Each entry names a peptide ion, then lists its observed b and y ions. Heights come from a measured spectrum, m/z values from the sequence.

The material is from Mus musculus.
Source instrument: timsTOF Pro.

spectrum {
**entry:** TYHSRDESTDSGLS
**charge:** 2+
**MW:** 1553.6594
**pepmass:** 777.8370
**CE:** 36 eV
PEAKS
Masse 363.19 Int. 352 (y4)
Masse 402.18 Int. 999 (b3)
Masse 489.21 Int. 613 (b4)
Masse 579.26 Int. 613 (y6)
Masse 666.29 Int. 613 (y7)
Masse 760.34 Int. 431 (b6)
Masse 889.38 Int. 318 (b7)
Masse 976.41 Int. 601 (b8)
Masse 1077.46 Int. 114 (b9)
}

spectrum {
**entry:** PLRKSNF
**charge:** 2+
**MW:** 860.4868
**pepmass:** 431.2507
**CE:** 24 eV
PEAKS
Masse 367.25 Int. 319 (b3)
Masse 495.26 Int. 534 (y4)
Masse 495.34 Int. 278 (b4)
Masse 582.37 Int. 999 (b5)
Masse 651.36 Int. 465 (y5)
Masse 696.42 Int. 423 (b6)
Masse 764.44 Int. 728 (y6)
}

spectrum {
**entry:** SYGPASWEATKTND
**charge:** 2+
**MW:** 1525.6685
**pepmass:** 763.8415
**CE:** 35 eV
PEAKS
Masse 308.12 Int. 434 (b3)
Masse 349.14 Int. 920 (y3)
Masse 405.18 Int. 289 (b4)
Masse 476.21 Int. 381 (b5)
Masse 477.23 Int. 907 (y4)
Masse 563.25 Int. 683 (b6)
Masse 578.28 Int. 999 (y5)
Masse 649.32 Int. 644 (y6)
Masse 749.33 Int. 473 (b7)
Masse 778.36 Int. 907 (y7)
Masse 878.37 Int. 526 (b8)
Masse 949.41 Int. 289 (b9)
Masse 964.44 Int. 644 (y8)
Masse 1050.45 Int. 434 (b10)
Masse 1051.47 Int. 539 (y9)
}